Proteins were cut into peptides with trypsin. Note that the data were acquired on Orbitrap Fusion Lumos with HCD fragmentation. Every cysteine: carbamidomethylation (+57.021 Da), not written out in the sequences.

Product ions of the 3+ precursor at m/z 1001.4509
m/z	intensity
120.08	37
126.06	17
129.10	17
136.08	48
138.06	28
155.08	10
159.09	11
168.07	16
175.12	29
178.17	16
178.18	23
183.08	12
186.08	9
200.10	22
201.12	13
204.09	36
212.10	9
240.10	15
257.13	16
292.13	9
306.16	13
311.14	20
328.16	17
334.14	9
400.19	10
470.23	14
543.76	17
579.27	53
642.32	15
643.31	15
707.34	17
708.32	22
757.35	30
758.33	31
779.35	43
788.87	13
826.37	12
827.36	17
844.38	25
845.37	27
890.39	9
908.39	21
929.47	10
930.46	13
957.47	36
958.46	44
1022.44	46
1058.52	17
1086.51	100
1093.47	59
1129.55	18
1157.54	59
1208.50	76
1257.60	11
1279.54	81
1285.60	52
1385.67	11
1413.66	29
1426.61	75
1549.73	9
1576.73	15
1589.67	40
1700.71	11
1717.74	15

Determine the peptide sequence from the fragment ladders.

Precursor record: m/z 1001.4509 | charge 3+ | neutral mass 3001.331 Da.

The y ladder begins at 19.018 (water plus a proton) and is read from the C-terminus:
y1 175.12: +156.10 = R
y2 306.16: +131.04 = M
y4 579.27: +273.11 = tentatively C(+57.02) + L/I, or S + W, order unknown
y5 708.32: +129.05 = E
y6 779.35: +71.03 = A
y7 908.39: +129.04 = E
y8 1022.44: +114.05 = N
y9 1093.47: +71.03 = A
y10 1208.50: +115.03 = D
y11 1279.54: +71.04 = A
y12 1426.61: +147.07 = F
y13 1589.67: +163.06 = Y
y14 1717.74: +128.07 = Q
Last y ion to MH+: 1284.60 = an unread stretch

b series, reading in from the N-terminus, initial value a proton (1.007):
b(n) 400.19: +399.18 = an unread stretch
b(n) 642.32: +242.13 = tentatively E + L/I, or K + N, order unknown
b(n) 757.35: +115.03 = D
b(n) 844.38: +87.03 = S
b(n) 957.47: +113.09 = L/I
b(n) 1086.51: +129.04 = perhaps E
b(n) 1157.54: +71.03 = A
b(n) 1285.60: +128.06 = Q
b(n) 1413.66: +128.06 = Q
b(n) 1576.73: +163.07 = Y

Together the steps give (399.18 Da)(242.13 Da)DSL(129.04 Da)AQQYFADANEAE(273.11 Da)MR, with each open stretch written as its mass. Mass does not tell L from I, so L stands for either.

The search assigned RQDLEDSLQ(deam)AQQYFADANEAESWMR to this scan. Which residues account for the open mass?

399.18: RQD, 399.187 by calculation
242.13: LE, 242.127 by calculation
129.04: Q(deam), 129.043 by calculation
273.11: SW, 273.111 by calculation
Whole peptide: calculated 3001.315 Da, measured 3001.331.

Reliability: 98%
Ion assignments: 120.08 (immonium F); 136.08 (immonium Y); 159.09 (immonium W); 175.12 (y1); 200.10 (int. AQ); 201.12 (int. SL); 257.13 (int. QQ); 292.13 (int. QY); 306.16 (y2); 328.16 (int. AQQ); 334.14 (int. FAD); 400.19 (b3); 470.23 (b8-H2O^2); 543.76 (b9^2); 579.27 (y4); 642.32 (b5); 643.31 (b11^2); 707.34 (b12^2); 708.32 (y5); 757.35 (b6); 779.35 (y6); 788.87 (b13^2); 826.37 (b7-H2O); 827.36 (b7-NH3); 844.38 (b7); 890.39 (y7-H2O); 908.39 (y7); 929.47 (a8); 957.47 (b8); 1022.44 (y8); 1058.52 (a9); 1086.51 (b9); 1093.47 (y9); 1129.55 (a10); 1157.54 (b10); 1208.50 (y10); 1257.60 (a11); 1279.54 (y11); 1285.60 (b11); 1385.67 (a12); 1413.66 (b12); 1426.61 (y12); 1576.73 (b13); 1589.67 (y13); 1700.71 (y14-NH3); 1717.74 (y14)